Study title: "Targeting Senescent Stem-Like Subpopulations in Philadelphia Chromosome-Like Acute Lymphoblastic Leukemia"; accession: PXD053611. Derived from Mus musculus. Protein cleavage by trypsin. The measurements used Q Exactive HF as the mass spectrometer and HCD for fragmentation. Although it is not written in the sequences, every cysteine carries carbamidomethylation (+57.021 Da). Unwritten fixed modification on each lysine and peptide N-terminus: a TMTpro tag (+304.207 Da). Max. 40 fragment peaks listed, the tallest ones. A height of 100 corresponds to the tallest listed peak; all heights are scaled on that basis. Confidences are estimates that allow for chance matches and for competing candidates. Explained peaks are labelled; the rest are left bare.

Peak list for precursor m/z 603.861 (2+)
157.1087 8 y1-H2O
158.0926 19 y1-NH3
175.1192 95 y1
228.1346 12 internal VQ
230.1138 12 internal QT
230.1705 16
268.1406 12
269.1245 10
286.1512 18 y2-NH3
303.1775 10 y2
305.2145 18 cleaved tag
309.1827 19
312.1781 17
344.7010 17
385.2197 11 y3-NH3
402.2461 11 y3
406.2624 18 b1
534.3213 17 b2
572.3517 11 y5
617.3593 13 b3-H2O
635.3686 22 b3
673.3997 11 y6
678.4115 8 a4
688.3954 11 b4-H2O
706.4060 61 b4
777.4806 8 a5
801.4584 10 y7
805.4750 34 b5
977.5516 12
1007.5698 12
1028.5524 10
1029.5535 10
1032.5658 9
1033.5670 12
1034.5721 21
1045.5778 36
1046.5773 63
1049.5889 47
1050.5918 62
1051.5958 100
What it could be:
1. TQTAVVQR - 0.99
Modifications: only the fixed ones; Theoretical neutral mass: 1205.7053 Da; Backbone bonds with an ion: 7 of 7; From protein: Flotillin-2 (Flot2, Q60634); Location: 170-177; Species: Mus musculus; Order not shown by the fragments: none